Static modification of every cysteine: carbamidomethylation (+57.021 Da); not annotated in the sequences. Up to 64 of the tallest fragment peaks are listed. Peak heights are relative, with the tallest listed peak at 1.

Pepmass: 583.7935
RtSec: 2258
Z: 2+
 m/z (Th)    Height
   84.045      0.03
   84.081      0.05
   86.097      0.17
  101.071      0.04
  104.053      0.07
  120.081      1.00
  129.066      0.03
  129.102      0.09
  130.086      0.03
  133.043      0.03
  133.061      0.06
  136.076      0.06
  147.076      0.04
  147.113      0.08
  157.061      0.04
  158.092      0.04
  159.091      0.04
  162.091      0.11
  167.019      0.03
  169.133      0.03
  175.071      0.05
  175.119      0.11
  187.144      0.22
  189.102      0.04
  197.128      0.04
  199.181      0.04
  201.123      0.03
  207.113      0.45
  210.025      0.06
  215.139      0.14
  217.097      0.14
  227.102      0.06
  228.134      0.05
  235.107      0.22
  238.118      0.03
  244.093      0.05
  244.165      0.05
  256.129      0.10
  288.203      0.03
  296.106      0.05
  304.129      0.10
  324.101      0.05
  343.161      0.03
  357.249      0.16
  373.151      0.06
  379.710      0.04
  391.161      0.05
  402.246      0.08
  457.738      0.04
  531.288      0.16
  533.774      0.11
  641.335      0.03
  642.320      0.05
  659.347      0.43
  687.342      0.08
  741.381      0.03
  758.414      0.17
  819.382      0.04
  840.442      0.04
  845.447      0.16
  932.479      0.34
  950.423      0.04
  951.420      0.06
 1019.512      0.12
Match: FSSSVQENLR - 0.99
Modifications: none | Precursor error: -0.3 ppm | Share of listed intensity explained: 66% | Backbone bonds with an ion: 9 of 9 | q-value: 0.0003 | Order not shown by the fragments: none
Ions assigned: immonium E-H2O 84.045, immonium L/I 86.097, immonium Q 101.071, immonium F 120.081, internal SS-CO 147.076, internal SS-H2O 157.061, y1-NH3 158.092, internal SS 175.071, y1 175.119, a2 207.113, b2-H2O 217.097, internal VQ 228.134, b2 235.107, internal EN 244.093, y2 288.203, b3-H2O 304.129, y6++ 379.710, b4-H2O 391.161, y3 402.246, y8-H2O++ 457.738, y4 531.288, y5-H2O 641.335, y5-NH3 642.320, y5 659.347, y6-NH3 741.381, y6 758.414, y7 845.447, y8 932.479, y9 1019.512

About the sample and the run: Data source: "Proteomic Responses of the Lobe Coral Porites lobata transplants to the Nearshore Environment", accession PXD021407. The sample originates from Porites lobata. Sample details: material: coral fragment; extract: host S9 post-mitochondrial protein fraction, tryptic digest. Cleavage enzyme: trypsin. Run on Q Exactive, fragmented with HCD.